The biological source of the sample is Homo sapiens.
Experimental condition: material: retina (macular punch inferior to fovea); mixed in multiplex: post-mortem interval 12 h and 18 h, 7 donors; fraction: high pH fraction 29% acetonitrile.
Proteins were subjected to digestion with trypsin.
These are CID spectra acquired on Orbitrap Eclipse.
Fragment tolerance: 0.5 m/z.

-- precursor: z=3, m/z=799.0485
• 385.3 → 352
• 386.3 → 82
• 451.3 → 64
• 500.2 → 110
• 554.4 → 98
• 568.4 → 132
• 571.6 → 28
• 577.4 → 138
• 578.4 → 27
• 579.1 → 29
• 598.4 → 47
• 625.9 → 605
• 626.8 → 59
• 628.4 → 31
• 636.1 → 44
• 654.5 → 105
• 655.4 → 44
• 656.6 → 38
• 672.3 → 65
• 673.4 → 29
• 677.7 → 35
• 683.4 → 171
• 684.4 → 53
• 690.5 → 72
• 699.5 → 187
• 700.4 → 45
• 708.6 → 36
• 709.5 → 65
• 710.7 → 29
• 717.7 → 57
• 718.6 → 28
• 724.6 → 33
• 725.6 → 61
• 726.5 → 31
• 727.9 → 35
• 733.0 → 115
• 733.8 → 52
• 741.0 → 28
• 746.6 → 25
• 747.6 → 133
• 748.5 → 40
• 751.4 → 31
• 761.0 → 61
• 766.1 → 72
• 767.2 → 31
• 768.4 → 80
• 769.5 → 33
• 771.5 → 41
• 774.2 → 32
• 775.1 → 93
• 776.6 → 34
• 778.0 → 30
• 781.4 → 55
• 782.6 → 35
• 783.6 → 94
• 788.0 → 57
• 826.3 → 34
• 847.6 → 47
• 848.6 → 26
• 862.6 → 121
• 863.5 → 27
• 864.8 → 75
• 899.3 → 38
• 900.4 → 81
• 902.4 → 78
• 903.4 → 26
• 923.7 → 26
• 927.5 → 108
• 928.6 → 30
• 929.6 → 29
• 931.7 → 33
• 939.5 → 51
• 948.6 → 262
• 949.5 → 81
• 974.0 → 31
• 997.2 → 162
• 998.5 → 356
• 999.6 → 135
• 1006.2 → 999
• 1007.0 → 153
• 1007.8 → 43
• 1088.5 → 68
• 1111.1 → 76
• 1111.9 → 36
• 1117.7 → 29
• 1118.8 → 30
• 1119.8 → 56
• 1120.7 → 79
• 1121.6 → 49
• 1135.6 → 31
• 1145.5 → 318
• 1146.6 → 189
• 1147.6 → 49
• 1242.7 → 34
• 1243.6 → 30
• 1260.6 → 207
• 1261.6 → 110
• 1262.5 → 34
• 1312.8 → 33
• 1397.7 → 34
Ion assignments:
385.3  y3 +PLR
500.2  y4 +D
672.3  y6 +GD
902.4  y8 +VM
1088.5  y9 +W
1145.5  y10 +G
1260.6  y11 +N(+0.98)
1397.7  y12 +H
699.5  y12^2
683.4  b3 +(+304.21)-AC(+57.02)F
927.5  b5 +LM
998.5  b6 +A
1135.6  b7 +H
568.4  b7^2
625.9  b8^2 +N(+0.98)
654.5  b9^2 +G
747.6  b10^2 +W
862.6  b12^2 +VM
948.6  b14^2 +GD
1006.2  b15^2 +D
1111.1  b17^2 +PL
997.2  b15-18^2
768.4  a4
386.3  y3 isotope
673.4  y6 isotope
684.4  b3 isotope
903.4  y8 isotope
928.6  b5 isotope
999.6  b6 isotope
1146.6  y10 isotope
1261.6  y11 isotope
Peptide: (+304.21)-AC(+57.02)FLMAHN(+0.98)GWVMGDDPLR
Chance of being right: 0.98
Modifications: a TMTpro tag on the N-terminus, carbamidomethylation on C2 and deamidation on N8; Elemental formula: C99[13C]7H160N26[15N]2O29S3; Monoisotopic mass: 2394.1244 Da; Precursor mass error: -0.3 ppm; Bonds covered: 11 of 17; Residues whose order the peaks leave open: A1-F3, L4-M5, V11-M12, G13-D14, P16-L17